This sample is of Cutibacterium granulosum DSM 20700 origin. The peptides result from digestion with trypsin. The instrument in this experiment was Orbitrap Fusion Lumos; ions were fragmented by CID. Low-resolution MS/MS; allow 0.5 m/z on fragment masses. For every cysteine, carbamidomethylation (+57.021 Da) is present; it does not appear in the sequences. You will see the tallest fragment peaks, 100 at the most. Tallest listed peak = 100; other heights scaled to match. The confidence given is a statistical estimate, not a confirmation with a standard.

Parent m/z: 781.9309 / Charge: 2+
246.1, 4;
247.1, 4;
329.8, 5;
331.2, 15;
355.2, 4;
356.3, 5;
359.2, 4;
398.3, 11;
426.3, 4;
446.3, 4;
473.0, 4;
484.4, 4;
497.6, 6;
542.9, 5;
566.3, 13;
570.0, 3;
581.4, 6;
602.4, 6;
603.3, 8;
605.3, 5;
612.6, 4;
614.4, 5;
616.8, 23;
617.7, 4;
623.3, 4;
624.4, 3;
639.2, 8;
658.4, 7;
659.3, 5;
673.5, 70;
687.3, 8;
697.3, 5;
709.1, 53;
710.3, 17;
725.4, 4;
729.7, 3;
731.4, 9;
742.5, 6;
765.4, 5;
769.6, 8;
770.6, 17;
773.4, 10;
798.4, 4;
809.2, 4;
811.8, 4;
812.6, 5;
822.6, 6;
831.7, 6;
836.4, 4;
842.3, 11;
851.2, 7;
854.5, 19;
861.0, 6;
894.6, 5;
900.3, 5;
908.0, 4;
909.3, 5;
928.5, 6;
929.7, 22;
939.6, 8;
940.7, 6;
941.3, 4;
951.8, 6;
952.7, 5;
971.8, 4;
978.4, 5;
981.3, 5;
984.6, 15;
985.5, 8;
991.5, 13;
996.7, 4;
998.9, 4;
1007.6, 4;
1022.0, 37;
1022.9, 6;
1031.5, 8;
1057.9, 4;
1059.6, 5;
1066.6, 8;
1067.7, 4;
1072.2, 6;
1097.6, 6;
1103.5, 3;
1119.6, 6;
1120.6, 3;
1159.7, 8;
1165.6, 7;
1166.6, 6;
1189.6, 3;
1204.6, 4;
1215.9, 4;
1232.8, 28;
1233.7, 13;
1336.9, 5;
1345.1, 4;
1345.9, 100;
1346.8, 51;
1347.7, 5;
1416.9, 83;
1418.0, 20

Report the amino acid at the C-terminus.
Glutamine (Q).

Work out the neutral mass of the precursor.
Applying (m/z − 1.00728) × 2 yields 1561.847 Da.

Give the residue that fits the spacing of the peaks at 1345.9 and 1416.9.
The separation is 71.0, consistent with alanine (A) at residue mass 71.0.

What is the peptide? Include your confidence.
* AAAAIVDEIHQLLAQ: 99%

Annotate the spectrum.
ion	m/z
y_3	331.2
b_5	398.3
y_4-H2O	426.3
b_12++	616.8
b_13++	673.5
b_14++ or y_6	709.1
y_7	822.6
b_9	854.5
b_10	991.5
y_9	1066.6
y_9 isotope	1067.7
b_11	1119.6
b_11 isotope	1120.6
y_10	1165.6
y_10 isotope	1166.6
b_12	1232.8
b_12 isotope	1233.7
b_13	1345.9
b_13 isotope	1346.8
b_14	1416.9
b_14 isotope	1418.0

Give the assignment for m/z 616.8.
The peak at m/z 616.8 is b_12++: the first 12 residues (AAAAIVDEIHQL), charge 2+.

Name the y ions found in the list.
y3, y7, y9 and y10.

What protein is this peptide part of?
Coenzyme A biosynthesis bifunctional protein CoaBC (coaBC, A0A9X5LV05), residues 395 to 409.

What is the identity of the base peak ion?
The signal at m/z 1345.9 corresponds to b_13, namely the first 13 residues (AAAAIVDEIHQLL), charge 1+.